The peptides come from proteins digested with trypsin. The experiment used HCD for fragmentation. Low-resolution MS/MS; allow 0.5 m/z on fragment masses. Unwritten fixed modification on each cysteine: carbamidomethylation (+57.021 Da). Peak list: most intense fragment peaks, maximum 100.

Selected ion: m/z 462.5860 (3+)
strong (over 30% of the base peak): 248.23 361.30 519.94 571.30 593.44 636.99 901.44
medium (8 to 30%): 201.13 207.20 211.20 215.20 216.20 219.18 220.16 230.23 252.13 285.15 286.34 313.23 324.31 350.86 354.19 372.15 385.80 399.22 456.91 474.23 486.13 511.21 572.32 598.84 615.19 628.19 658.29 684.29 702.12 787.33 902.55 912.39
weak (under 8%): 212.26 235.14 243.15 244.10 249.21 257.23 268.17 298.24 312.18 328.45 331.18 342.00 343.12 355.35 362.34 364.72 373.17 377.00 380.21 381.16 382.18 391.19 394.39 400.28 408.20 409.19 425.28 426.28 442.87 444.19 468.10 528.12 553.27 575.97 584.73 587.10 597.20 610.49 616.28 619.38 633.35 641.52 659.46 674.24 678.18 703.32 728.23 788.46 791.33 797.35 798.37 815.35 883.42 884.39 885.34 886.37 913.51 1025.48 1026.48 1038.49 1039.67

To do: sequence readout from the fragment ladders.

The precursor at m/z 462.5860 with charge 3+ has a neutral mass of 1384.736 Da.

y ladder, starting at 19.018 for water plus a proton, read from the C-terminus:
y2 248.23: +229.21 = possibly D + N, or K/Q + T (order not shown)
y3 361.30: +113.07 = L/I
y4 474.23: +112.93 = L/I
y5 571.30: +97.07 = P
y6 658.29: +86.99 = S
y7 787.33: +129.04 = E
y8 901.44: +114.11 = N
y9 1038.49: +137.05 = H
How far from the last y ion to MH+? 347.25 = residues left unassigned

b ladder from the N-terminus, baseline proton = 1.007:
b2 201.13: +200.12 = possibly A + E, or L/I + S, or T + V (order not shown)
b? 728.23: +527.10 = residues left unassigned
b? 815.35: +87.12 = S
b? 912.39: +97.04 = P
b? 1025.48: +113.09 = L/I
Taking water and the last b ion from MH+ leaves 342.25 = possibly R + W (order not shown)

Between the cleavages of b 201.13 and y 1038.49, by the precursor mass: 147.13 = F

These singly charged ions give only part of the sequence: [200.12]FHNESPLL[229.21]. I and L are not distinguished.

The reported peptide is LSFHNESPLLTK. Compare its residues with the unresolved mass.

- LS: calculated 200.116, observed 200.12
- TK: calculated 229.143, observed 229.21
Calculated mass 1384.735 Da; observed 1384.736 Da.

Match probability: 99%
Peak labels: y9^2 519.94, y11^2 636.99, y5 571.30, y2 248.23, y8 901.44, y3 361.30, y10^2 593.44, y5^2 286.34, y6 658.29, y8 iso1 902.55, y7 787.33, b8 912.39, y4 474.23, y5 iso1 572.32, b2 201.13, b7-H2O^2 399.22, b9 1025.48, b6 728.23, y7 iso1 788.46, y9 1038.49, b7 815.35, y6 iso1 659.46, y3 iso1 362.34, b8 iso1 913.51, y9 iso1 1039.67, b9 iso1 1026.48